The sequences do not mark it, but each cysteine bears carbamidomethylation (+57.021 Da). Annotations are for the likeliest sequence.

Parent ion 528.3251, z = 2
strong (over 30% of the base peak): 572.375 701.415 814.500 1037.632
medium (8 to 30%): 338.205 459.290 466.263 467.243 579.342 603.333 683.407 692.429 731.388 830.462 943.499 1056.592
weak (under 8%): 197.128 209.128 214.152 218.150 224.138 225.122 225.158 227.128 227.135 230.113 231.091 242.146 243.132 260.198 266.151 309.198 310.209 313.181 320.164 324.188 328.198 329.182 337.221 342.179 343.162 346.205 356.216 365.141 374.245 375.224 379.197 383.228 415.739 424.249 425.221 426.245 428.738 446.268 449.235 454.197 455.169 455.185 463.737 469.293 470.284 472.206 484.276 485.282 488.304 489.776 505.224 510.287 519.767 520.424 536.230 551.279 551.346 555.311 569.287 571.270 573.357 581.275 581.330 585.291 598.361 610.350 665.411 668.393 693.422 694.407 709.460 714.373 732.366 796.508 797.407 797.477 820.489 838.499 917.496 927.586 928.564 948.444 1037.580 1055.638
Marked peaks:
701.415,y6
814.500,y7
572.375,y5
459.290,y4
683.407,y6-H2O
338.205,b3-NH3
466.263,b4-H2O
579.342,b5-H2O
692.429,b6-H2O
467.243,b4-NH3
243.132,IE internal
1055.638,prec
927.586,y8
337.221,b3-H2O
224.138,b2-H2O
214.152,a2
346.205,y3
218.150,y2
328.198,y3-H2O
356.216,LIE internal
820.489,b7-H2O
693.422,b6-NH3
484.276,b4
329.182,y3-NH3
242.146,b2
797.477,y7-NH3
838.499,b7
225.122,b2-NH3
Top candidate: QLIELLQAK
Confidence: 99%
Error: -2.8 ppm; Cleavages seen: 7 of 8; Residues the ladder does not order: A8-K9

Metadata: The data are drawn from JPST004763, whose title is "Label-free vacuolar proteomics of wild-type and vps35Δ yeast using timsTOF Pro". The sample analysed here came from Saccharomyces cerevisiae. Sample details: strain: BY4741; material: isolated vacuoles; genotype: vps35 deletion; time: stationary phase. The protease here was trypsin. Recorded on timsTOF Pro.